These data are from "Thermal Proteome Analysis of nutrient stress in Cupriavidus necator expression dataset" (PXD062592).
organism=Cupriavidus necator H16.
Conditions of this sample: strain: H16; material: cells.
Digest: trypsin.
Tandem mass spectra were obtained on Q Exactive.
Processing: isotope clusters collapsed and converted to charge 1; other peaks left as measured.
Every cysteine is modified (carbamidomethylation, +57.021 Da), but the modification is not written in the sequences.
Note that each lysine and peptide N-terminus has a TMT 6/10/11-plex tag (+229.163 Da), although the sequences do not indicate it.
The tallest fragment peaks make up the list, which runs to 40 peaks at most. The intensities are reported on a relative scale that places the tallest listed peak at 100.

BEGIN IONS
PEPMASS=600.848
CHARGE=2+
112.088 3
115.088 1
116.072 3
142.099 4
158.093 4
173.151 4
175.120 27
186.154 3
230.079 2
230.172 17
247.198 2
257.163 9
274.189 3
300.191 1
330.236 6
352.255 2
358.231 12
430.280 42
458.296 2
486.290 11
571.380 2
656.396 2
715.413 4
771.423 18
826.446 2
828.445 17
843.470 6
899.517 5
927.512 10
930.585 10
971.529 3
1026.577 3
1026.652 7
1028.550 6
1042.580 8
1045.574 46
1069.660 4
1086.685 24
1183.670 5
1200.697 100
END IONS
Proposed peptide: QQLGDGVVR
Confidence in the match: almost certain
Chemical formula: C48[13C]4H90N15[15N]O16
Calculated mass: 1199.6825 Da
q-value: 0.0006
Protein: ATP synthase subunit beta (atpD, Q0K5M7)
Location: 51-59
Taxon: Cupriavidus necator
Neutral mass: 1199.681 Da
Order not shown by the fragments: L3-G4
Fragment matches:
112.088,immonium R-NH3
158.093,y1-NH3
175.120,y1
230.079,int GDG
230.172,whole tag
257.163,y2-NH3
274.189,y2
330.236,a1
358.231,b1
430.280,y4
458.296,a2
486.290,b2
571.380,a3
656.396,b4
715.413,y7
771.423,b5
826.446,y8-NH3
828.445,b6
843.470,y8
899.517,a7
927.512,b7
1026.577,b8
1200.697,precursor